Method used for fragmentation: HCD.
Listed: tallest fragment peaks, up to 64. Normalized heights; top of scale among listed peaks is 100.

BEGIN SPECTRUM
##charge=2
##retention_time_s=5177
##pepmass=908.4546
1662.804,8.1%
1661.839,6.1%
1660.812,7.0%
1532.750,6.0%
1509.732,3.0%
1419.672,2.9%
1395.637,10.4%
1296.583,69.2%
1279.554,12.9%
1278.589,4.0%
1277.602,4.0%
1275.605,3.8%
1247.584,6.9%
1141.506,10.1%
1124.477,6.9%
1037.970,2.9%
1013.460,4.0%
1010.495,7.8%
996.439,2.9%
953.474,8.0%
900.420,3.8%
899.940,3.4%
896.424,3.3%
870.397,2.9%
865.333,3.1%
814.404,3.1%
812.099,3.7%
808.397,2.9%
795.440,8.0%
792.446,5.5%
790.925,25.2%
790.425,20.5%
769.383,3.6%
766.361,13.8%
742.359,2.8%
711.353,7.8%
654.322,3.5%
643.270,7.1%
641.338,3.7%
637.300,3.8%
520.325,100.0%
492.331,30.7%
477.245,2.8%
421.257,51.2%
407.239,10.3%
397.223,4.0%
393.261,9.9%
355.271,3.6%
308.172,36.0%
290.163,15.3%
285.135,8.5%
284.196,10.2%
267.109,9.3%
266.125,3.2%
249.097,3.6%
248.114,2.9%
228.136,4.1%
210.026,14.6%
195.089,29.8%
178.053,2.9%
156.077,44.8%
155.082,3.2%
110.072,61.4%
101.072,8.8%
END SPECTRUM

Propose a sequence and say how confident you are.
HGLLVPNNTTDQELQH (almost certain, 99%)

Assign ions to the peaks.
101.072 = Q immonium, 110.072 = H immonium, 156.077 = y1, 195.089 = b2, 266.125 = y2-H2O, 267.109 = y2-NH3, 284.196 = int. GLL, 290.163 = b3-H2O, 308.172 = b3, 393.261 = a4, 397.223 = y3, 421.257 = b4, 492.331 = a5, 520.325 = b5, 637.300 = y5-NH3, 643.270 = int. PNNTTD, 654.322 = y5, 870.397 = y7, 899.940 = precursor-NH3++, 1279.554 = y11-NH3, 1296.583 = y11